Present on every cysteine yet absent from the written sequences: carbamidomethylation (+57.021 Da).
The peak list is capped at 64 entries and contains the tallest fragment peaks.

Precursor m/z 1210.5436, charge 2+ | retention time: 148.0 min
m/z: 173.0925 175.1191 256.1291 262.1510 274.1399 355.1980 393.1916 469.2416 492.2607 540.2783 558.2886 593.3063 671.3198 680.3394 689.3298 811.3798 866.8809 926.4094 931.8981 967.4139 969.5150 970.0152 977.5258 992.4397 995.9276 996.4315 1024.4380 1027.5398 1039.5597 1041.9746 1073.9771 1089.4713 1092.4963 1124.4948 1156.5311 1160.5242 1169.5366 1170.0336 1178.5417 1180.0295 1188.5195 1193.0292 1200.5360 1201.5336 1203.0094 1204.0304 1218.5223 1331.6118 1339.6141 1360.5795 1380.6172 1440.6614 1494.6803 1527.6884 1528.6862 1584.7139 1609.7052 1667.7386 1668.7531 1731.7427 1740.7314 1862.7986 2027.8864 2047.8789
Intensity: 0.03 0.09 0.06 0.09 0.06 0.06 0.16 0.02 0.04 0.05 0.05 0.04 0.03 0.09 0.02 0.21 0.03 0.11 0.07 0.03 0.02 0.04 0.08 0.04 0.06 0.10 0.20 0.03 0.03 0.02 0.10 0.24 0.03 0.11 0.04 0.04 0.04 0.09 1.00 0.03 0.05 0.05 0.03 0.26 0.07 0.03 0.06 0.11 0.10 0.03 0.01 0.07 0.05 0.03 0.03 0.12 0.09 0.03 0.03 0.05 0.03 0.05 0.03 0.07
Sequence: TATVGGAMM[+15.9949]GSTHIYDMSTVMSR
Certainty: firm
PTMs: oxidation on M9
Chemical formula: C98H162N28O35S4
Error: +3.6 ppm
Organism: Homo sapiens
Order not shown by the fragments: T1-A2
Peak annotations: 173.0925 b2 | 175.1191 y1 | 256.1291 b3-H2O | 262.1510 y2 | 274.1399 b3 | 355.1980 b4-H2O | 393.1916 y3 | 469.2416 b6-H2O | 492.2607 y4 | 540.2783 b7-H2O | 558.2886 b7 | 593.3063 y5 | 671.3198 b8-H2O | 680.3394 y6 | 689.3298 b8 | 811.3798 y7 | 926.4094 y8 | 931.8981 y16++ | 967.4139 y17++ | 992.4397 y19-CH4SO++ | 995.9276 y18++ | 996.4315 y18++ isotope | 1024.4380 y19++ | 1041.9746 y20-CH4SO++ | 1073.9771 y20++ | 1089.4713 y9 | 1092.4963 y21-CH4SO++ | 1124.4948 y21++ | 1178.5417 precursor-CH4SO++ | 1201.5336 precursor-H2O++ | 1218.5223 b13 | 1331.6118 b14 | 1339.6141 y11 | 1440.6614 y12 | 1494.6803 b15 | 1527.6884 y13 | 1528.6862 y13 isotope | 1584.7139 y14 | 1609.7052 b16 | 1731.7427 y15 | 1740.7314 b17 | 1862.7986 y16 | 2027.8864 b20 | 2047.8789 y19

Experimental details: The sample was prepared from Homo sapiens. Sample details: material: cells; strain: 143B.TK- and its rho0 derivative (mixed); method: SILAC labelling, Q Exactive; silac mix: rho0 cells versus parental 143B.TK- cells. Digestion protease: trypsin. Spectra were acquired by HCD fragmentation.